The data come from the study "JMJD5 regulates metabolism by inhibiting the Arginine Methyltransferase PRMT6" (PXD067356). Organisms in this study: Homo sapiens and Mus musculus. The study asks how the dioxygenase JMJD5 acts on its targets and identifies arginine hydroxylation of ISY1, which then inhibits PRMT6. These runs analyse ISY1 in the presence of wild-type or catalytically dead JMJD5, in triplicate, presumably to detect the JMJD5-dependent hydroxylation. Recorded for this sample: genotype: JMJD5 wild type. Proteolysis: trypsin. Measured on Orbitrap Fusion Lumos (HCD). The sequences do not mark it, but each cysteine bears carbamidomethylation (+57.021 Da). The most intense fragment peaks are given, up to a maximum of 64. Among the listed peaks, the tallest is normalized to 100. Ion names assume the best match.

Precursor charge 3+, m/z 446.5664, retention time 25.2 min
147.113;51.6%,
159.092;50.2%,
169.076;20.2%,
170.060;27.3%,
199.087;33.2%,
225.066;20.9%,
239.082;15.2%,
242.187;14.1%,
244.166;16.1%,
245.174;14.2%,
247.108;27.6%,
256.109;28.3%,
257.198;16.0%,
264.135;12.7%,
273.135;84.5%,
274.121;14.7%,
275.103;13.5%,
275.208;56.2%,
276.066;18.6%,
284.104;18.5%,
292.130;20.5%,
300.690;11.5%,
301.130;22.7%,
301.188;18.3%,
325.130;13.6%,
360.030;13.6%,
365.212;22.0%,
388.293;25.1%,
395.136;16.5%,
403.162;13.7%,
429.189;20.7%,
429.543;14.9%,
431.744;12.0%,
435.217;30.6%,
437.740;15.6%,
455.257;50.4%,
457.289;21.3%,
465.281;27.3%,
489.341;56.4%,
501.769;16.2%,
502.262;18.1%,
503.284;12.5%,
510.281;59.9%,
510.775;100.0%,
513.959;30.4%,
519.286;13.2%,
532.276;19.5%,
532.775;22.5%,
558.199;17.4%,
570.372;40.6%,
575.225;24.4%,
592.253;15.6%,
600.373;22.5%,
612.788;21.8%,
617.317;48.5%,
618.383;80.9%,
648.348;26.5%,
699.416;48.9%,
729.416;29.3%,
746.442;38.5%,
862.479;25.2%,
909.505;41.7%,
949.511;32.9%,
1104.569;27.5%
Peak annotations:
147.113	y1 +K
275.208	y2 +K
388.293	y3 +I
489.341	y4 +T
245.174	y4 2+
618.383	y5 +E
746.442	y6 +Q
909.505	y7 +Y
455.257	y7 2+
519.286	y8 2+ +Q
301.130	b2 +NW
429.189	b3 +Q
592.253	b4 +Y
257.198	y2-H2O
600.373	y5-H2O
300.690	y5-H2O 2+
729.416	y6-NH3
365.212	y6-NH3 2+
510.281	y8-H2O 2+
510.775	y8-NH3 2+
284.104	b2-NH3
575.225	b4-NH3
273.135	a2
242.187	int IK
264.135	int QY-CO
292.130	int QY
159.092	immonium W
Sequence: NWQYQETIKK (very strong)
Modifications: none; Chemical formula: C61H92N16O18; Calculated mass: 1336.6776 Da; Explained intensity: 54%; Backbone bonds with an ion: 8 of 9; Neutral mass: 1336.677 Da; Order not shown by the fragments: N1-W2